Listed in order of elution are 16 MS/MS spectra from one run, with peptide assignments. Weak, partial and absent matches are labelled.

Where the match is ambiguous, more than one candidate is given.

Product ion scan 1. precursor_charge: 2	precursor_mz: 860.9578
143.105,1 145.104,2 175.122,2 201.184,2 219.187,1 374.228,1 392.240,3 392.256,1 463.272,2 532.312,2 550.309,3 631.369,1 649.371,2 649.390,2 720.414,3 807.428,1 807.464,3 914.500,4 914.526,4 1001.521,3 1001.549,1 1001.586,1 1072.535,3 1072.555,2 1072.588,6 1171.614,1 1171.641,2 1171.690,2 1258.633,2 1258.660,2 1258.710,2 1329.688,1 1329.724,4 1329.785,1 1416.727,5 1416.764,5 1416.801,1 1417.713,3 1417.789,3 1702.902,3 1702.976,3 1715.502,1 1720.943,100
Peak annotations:
y1: 175.122
y10: 914.500
y11: 1001.549
y12: 1072.588
y13: 1171.641
y14: 1258.660
y15: 1329.724
b1: 392.240
b3: 550.309
b4: 649.390
b5: 720.414
b6: 807.464
b3-H2O: 532.312
b4-H2O: 631.369
Top hit: [iTRAQ8plex]-SASVASPSAAAVTAAR
Certainty: 0.90
Alternative assignments: none

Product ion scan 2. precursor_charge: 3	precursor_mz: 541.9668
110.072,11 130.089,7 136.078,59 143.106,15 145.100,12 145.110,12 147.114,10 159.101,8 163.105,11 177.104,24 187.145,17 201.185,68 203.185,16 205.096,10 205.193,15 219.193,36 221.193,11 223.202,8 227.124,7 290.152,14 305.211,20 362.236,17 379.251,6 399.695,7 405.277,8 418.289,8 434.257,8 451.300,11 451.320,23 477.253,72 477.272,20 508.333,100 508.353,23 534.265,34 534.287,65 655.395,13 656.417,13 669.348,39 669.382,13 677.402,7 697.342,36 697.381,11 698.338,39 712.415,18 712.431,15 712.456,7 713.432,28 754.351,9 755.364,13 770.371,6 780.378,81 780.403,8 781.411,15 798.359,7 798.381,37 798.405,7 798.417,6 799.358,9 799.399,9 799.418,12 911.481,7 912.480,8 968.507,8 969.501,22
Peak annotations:
y1: 451.320
y2: 508.333
y3: 655.395
y4: 712.431
b1: 362.236
b2: 477.253
b3: 534.287
b4: 697.342
b5: 798.405
b6: 911.481
b7: 968.507
b5-H2O: 780.378
immonium Y: 136.078
tag ion: 305.211
y4+i: 713.432
b6+i: 912.480
Top hit: [iTRAQ8plex]-GDGYTIGFGK[iTRAQ8plex] via the M+1 peak
Certainty: 0.99
Alternative assignments: none

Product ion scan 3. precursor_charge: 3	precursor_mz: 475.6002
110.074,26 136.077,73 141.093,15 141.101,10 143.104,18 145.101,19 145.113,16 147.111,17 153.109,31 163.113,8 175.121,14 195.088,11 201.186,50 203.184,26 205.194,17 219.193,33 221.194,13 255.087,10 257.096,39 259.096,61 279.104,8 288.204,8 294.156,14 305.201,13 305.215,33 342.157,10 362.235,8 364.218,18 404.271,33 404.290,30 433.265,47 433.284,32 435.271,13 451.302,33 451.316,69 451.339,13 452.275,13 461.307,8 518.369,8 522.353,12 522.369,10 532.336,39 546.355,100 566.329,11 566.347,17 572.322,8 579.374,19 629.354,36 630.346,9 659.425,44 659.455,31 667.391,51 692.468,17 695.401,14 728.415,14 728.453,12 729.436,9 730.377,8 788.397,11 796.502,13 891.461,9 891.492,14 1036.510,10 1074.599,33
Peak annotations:
y1: 175.121
y2: 288.204
y3: 435.271
y4: 572.322
y5: 629.354
y6: 728.415
y7: 891.492
b1: 433.265
b2: 532.336
b3: 695.401
VGH internal: 294.156
GHF internal: 342.157
immonium H: 110.074
immonium Y: 136.077
Top hit: [iTRAQ8plex]-QVYVGHFLR via the M+2 peak
Certainty: 0.99
Alternative assignments: none

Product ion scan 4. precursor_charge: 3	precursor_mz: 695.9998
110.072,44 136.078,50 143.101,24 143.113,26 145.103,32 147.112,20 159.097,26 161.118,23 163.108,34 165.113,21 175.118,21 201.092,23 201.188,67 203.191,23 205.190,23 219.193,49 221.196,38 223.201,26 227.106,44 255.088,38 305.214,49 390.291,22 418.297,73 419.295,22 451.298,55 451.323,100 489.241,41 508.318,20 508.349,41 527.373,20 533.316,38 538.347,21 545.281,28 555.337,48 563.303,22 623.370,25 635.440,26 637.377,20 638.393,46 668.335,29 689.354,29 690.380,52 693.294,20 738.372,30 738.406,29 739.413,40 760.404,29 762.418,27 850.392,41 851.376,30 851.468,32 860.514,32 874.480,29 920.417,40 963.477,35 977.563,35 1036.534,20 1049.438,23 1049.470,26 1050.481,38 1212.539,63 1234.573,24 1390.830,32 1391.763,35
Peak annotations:
y1: 175.118
y4: 489.241
y6: 689.354
y7: 760.404
y9: 1036.534
b3: 690.380
b5: 920.417
b6: 1049.470
b7: 1212.539
b2-NH3: 545.281
immonium Y: 136.078
tag ion: 305.214
b6+i: 1050.481
Top hit: [iTRAQ8plex]-EQQDDEYLASLQADR via the M+1 peak
Certainty: 0.99
Alternative assignments: none

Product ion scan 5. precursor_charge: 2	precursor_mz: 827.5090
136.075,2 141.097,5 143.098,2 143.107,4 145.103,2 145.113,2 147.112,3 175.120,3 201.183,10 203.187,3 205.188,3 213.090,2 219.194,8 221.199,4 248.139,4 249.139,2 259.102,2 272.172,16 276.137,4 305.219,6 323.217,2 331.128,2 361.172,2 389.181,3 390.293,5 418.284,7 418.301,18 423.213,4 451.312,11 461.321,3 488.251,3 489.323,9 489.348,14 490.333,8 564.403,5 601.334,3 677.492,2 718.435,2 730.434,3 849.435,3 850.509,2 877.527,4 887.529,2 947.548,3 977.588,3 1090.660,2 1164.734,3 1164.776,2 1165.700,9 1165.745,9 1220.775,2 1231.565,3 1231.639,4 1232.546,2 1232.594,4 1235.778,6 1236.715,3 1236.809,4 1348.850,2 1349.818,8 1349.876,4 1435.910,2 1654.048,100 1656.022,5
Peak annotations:
y1: 451.312
y2: 564.403
y3: 677.492
y8: 1164.734
y9: 1235.778
b1: 418.301
b5: 730.434
y8+i: 1165.745
Top hit: [iTRAQ8plex]-LAPSGFVLLK[iTRAQ8plex] via the M+1 peak
Certainty: 0.80
Alternative assignments: none

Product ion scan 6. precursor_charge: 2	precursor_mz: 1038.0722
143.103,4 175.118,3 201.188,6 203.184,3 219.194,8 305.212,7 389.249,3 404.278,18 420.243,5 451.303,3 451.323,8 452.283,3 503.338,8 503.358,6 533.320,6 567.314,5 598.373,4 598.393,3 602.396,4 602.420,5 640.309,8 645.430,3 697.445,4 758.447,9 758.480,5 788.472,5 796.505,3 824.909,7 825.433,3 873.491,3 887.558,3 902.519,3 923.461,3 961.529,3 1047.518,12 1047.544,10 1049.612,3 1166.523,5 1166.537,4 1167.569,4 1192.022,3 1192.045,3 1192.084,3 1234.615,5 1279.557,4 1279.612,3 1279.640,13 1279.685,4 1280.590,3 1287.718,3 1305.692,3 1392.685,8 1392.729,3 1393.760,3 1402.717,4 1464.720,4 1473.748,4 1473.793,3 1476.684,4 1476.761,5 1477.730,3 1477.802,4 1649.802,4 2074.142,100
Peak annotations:
y1: 451.323
y2: 598.393
y3: 697.445
y9: 1402.717
y10: 1473.748
b1: 404.278
b2: 503.358
b3: 602.420
b5: 788.472
b6: 902.519
b7: 1049.612
b9: 1279.640
b11: 1477.802
tag ion: 305.212
Top hit: [iTRAQ8plex]-VVVAN[Deamidated]NFDDVVFK[iTRAQ8plex]
Certainty: 0.95
Alternative assignments: none

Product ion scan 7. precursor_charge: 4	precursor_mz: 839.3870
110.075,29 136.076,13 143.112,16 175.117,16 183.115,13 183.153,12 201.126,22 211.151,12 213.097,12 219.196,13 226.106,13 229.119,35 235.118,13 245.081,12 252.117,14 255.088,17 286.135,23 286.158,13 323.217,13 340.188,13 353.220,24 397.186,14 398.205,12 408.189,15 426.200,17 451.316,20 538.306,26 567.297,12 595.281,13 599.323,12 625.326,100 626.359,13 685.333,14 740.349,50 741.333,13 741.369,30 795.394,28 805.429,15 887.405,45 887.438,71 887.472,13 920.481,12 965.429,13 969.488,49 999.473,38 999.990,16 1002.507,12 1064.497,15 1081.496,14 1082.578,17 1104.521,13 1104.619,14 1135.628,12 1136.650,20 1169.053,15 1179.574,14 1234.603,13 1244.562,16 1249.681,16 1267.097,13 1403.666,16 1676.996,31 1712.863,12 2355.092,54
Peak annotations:
y1: 175.117
y4: 538.306
y5: 625.326
y6: 740.349
y7: 887.438
y10: 1244.562
b2: 229.119
b3: 286.135
b19^2: 999.473
b22: 2355.092
b23^2: 1234.603
y3-NH3: 408.189
b21-H2O^2: 1104.521
b22-H2O^2: 1169.053
a2: 201.126
immonium Y: 136.076
Top hit: LDGLAESHPIEVEVNHAGEIDEIFDSISYR
Certainty: 0.90
Alternative assignments: none

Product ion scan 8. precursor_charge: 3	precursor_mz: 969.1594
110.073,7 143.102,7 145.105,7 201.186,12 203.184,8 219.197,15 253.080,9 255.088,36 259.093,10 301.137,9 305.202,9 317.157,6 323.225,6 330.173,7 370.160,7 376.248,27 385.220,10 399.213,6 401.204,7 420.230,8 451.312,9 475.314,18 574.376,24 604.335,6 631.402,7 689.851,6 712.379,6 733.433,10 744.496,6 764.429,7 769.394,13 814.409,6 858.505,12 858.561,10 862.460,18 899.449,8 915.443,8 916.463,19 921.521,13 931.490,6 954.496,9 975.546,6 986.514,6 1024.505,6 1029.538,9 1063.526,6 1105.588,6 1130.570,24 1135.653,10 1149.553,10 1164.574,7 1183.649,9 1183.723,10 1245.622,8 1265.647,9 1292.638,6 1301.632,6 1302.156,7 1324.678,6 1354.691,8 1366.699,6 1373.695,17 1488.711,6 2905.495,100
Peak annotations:
y5: 712.379
y6: 769.394
y7: 916.463
y8: 1029.538
y10: 1245.622
y11: 1373.695
y12: 1488.711
y17^2: 1024.505
y23^2: 1265.647
b1: 376.248
b2: 475.314
b3: 574.376
b4: 631.402
b5: 744.496
y3-NH3: 385.220
y7-NH3: 899.449
b17-H2O^2: 986.514
p: 2905.495
immonium H: 110.073
Top hit: [iTRAQ8plex]-AVVGIGGPLDHPDQN[Deamidated]TLFGYFNIR
Certainty: 0.90
Alternative assignments: none

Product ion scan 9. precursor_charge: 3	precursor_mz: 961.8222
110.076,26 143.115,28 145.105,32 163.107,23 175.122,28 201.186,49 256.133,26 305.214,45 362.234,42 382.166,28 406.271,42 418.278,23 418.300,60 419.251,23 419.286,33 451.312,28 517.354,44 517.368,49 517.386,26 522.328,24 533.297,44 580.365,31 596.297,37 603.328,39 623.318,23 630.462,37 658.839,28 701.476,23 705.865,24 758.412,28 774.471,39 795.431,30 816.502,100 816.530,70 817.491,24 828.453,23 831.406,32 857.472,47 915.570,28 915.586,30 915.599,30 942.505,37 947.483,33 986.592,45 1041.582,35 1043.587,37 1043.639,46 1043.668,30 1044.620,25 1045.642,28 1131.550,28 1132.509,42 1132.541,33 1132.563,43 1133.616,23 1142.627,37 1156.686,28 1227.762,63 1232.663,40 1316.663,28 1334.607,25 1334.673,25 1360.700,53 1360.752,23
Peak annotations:
y1: 175.122
y10: 1133.616
y11: 1232.663
y12: 1360.700
b1: 419.251
b2: 533.297
b4: 758.412
b5: 857.472
b10^2: 705.865
tag ion: 305.214
Top hit: [iTRAQ8plex]-NNPQVLGMN[Deamidated]HIQVFEAVVNELGR
Certainty: 0.55
Alternative assignments: [iTRAQ8plex]-NNPQVLGMNHIQVFEAVVNELGR via the M+1 peak (prob. 0.10)
The 1 Da shift has two readings: isotope or deamidation.

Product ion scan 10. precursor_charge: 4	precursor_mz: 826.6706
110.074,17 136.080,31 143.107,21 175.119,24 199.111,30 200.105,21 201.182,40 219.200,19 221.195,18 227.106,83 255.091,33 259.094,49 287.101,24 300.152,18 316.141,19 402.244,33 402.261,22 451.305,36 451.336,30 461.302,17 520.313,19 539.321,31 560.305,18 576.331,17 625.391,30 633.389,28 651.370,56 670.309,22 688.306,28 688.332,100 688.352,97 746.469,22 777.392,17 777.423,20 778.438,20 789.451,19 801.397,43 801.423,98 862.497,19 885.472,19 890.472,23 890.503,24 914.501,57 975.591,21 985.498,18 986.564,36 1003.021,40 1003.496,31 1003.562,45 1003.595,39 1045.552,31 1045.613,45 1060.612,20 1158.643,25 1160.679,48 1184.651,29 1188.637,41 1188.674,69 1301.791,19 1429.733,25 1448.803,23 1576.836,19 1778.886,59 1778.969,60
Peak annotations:
y1: 175.119
y3: 402.244
y6: 688.332
y7: 801.423
y8: 914.501
y11: 1184.651
b2: 576.331
b4: 777.423
b5: 890.503
b6: 1003.595
b7: 1060.612
b8: 1188.674
b9^2: 651.370
b10: 1448.803
b13: 1778.969
b15^2: 1003.021
b6-NH3: 986.564
a6: 975.591
a8: 1160.679
GND internal: 287.101
Top hit: [iTRAQ8plex]-RDSNLIGQLFQSDPELAQAILGNDLNR via the M+2 peak
Certainty: 0.90
Alternative assignments: [iTRAQ8plex]-RDSNLIGQLFQ[Deamidated]SDPELAQAILGNDLNR via the M+1 peak (prob. 0.05)
The 1 Da shift has two readings: isotope or deamidation.

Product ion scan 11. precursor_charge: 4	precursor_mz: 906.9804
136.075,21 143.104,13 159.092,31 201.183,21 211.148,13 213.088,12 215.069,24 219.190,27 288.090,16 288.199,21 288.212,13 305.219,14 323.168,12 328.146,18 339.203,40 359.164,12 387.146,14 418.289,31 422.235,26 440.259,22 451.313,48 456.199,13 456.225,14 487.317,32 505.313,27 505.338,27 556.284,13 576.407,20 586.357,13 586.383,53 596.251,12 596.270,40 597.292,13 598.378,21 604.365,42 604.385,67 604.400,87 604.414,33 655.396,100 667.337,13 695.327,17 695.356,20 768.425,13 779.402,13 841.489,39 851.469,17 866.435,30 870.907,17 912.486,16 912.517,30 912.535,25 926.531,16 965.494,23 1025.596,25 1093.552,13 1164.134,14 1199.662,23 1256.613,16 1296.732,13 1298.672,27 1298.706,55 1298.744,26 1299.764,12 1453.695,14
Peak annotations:
y1: 451.313
y2: 598.378
y3: 655.396
y4: 841.489
y5: 912.517
y6: 1025.596
y9: 1296.732
y18^2: 1164.134
b1: 418.289
b2: 505.338
b3: 604.400
b9: 1199.662
b10: 1298.744
b2-H2O: 487.317
b3-H2O: 586.383
a3: 576.407
PLQ internal: 339.203
PPQTGD internal: 596.270
immonium Y: 136.075
immonium W: 159.092
Top hit: [iTRAQ8plex]-ISVPPQTGDVPLQTLYSLN[Deamidated]GDVIAWGFK[iTRAQ8plex]
Certainty: 0.70
Alternative assignments: [iTRAQ8plex]-ISVPPQTGDVPLQTLYSLNGDVIAWGFK[iTRAQ8plex] via the M+1 peak (prob. 0.15)
The 1 Da shift has two readings: isotope or deamidation.

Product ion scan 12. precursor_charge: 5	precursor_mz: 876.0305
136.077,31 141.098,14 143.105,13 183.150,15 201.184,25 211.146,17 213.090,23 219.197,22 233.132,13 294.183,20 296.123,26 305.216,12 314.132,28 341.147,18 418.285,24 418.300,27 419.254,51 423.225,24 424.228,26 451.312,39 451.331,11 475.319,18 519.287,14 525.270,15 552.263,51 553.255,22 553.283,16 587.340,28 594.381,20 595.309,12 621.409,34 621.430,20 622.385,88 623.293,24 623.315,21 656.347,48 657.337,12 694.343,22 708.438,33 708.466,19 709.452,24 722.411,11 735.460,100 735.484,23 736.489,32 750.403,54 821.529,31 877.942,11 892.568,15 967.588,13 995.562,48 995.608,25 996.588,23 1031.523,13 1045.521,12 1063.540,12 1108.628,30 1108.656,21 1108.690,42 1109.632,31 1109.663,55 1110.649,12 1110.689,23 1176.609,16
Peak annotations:
y5: 519.287
y6: 656.347
y9: 1031.523
y15^3: 553.283
y16^2: 877.942
b1: 419.254
b3: 587.340
b4: 750.403
b7: 1063.540
b8: 1176.609
b7-H2O: 1045.521
a4: 722.411
immonium Y: 136.077
Top hit: [iTRAQ8plex]-NPAYPDTLYVAPLIGPDTVSTMPDQALQAFIDHGTVSR via the M+1 peak
Certainty: 0.90
Alternative assignments: none

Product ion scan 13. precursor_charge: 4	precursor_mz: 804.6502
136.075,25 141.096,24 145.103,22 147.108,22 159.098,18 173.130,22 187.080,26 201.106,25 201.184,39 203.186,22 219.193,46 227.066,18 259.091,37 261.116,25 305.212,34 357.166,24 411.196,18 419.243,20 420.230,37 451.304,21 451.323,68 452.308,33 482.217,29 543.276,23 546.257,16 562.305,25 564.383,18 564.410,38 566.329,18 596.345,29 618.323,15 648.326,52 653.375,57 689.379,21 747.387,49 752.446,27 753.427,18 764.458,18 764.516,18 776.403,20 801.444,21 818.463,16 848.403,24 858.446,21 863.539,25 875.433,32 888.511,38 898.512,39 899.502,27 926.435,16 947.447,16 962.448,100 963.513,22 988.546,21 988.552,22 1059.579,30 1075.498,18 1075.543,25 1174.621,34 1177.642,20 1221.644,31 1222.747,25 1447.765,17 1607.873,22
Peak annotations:
y1: 451.323
y3: 653.375
y4: 752.446
b3: 562.305
b6: 848.403
b7: 962.448
b8: 1075.543
y19-H2O^2: 1174.621
immonium Y: 136.075
tag ion: 305.212
Top hit: [iTRAQ8plex]-DAAGDNNLIGQFGVGFYSAFLVSDK[iTRAQ8plex] via the M+2 peak
Certainty: 0.75
Alternative assignments: [iTRAQ8plex]-DAAGDNNLIGQ[Deamidated]FGVGFYSAFLVSDK[iTRAQ8plex] via the M+1 peak (prob. 0.15)
The 1 Da shift has two readings: isotope or deamidation.

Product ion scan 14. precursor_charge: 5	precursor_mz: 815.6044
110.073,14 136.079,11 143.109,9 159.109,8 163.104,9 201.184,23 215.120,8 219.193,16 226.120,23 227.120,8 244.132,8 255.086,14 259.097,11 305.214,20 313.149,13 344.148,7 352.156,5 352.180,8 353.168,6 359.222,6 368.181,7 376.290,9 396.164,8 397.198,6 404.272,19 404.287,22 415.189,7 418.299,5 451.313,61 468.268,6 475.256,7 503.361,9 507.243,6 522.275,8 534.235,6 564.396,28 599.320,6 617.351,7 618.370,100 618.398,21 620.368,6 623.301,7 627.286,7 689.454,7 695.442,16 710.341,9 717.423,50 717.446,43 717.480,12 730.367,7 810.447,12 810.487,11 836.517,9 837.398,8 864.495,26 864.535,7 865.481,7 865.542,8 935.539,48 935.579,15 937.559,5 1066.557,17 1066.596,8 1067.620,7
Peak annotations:
y1: 451.313
y2: 564.396
y3: 695.442
b1: 404.287
b3: 618.370
b4: 717.446
b5: 864.495
b6: 935.539
b7: 1066.596
a1: 376.290
a5: 836.517
PQS internal: 313.149
VDH internal: 352.156
immonium H: 110.073
Top hit: [iTRAQ8plex]-VVDVFAMPQSGTGVSVEAVDHVFQTNMLDMLK[iTRAQ8plex] via the M+1 peak
Certainty: 0.50
Alternative assignments: [iTRAQ8plex]-VVDVFAMPQSGTGVSVEAVDHVFQTN[Deamidated]MLDMLK[iTRAQ8plex] (prob. 0.20); [iTRAQ8plex]-VVDVFAMPQ[Deamidated]SGTGVSVEAVDHVFQTNMLDMLK[iTRAQ8plex] (prob. 0.10); [iTRAQ8plex]-VVDVFAMPQSGTGVSVEAVDHVFQ[Deamidated]TNMLDMLK[iTRAQ8plex] (prob. 0.05)
The 1 Da shift has two readings: isotope or deamidation.

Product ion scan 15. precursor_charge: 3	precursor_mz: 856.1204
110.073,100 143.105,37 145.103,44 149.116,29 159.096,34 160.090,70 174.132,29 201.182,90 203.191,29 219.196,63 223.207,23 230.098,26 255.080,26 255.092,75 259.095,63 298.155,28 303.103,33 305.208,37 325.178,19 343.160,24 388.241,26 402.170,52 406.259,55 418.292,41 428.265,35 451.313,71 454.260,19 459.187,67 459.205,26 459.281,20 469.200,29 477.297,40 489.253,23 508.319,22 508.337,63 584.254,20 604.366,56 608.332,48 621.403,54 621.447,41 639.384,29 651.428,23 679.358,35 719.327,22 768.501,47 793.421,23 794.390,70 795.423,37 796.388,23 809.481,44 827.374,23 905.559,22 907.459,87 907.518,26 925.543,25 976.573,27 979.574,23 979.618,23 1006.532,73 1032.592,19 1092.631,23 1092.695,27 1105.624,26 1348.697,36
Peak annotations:
y1: 451.313
y2: 508.337
y4: 768.501
y5: 905.559
y6: 976.573
y7: 1105.624
b1: 406.259
b2: 477.297
b3: 608.332
b4: 679.358
b5: 794.390
b7: 1006.532
b10: 1348.697
b2-H2O: 459.281
LDN internal: 343.160
immonium H: 110.073
tag ion: 305.208
Top hit: [iTRAQ8plex]-TAMADLVLDNLEAHFLGK[iTRAQ8plex]
Certainty: 0.99
Alternative assignments: none

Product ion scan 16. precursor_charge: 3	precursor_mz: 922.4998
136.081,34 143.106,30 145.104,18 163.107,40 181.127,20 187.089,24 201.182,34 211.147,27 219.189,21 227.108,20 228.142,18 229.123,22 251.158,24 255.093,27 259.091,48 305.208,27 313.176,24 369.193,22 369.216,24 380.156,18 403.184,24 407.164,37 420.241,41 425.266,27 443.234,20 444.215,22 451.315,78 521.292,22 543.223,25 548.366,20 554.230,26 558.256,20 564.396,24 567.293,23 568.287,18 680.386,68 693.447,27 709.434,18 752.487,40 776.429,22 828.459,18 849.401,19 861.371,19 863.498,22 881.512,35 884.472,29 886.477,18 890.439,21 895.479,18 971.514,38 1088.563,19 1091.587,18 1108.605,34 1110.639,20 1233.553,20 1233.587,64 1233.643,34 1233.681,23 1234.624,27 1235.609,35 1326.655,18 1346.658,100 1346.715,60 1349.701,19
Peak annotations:
y1: 451.315
y2: 564.396
y4: 752.487
y5: 881.512
y10^2: 709.434
b1: 420.241
b3: 680.386
b5: 884.472
b6: 971.514
b8: 1233.587
b9: 1346.715
y5-H2O: 863.498
tag ion: 305.208
Top hit: [iTRAQ8plex]-DFLFGSFDIPLVNLETSLK[iTRAQ8plex] via the M+2 peak
Certainty: 0.95
Alternative assignments: none

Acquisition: The specimen is from Arachis hypogaea. The sample: run type: fraction series; material: shell; extract: high-pH reversed-phase peptide fraction; itraq channels: mixed treatment conditions. Digestion was done with trypsin. Spectrometer: TripleTOF 5600.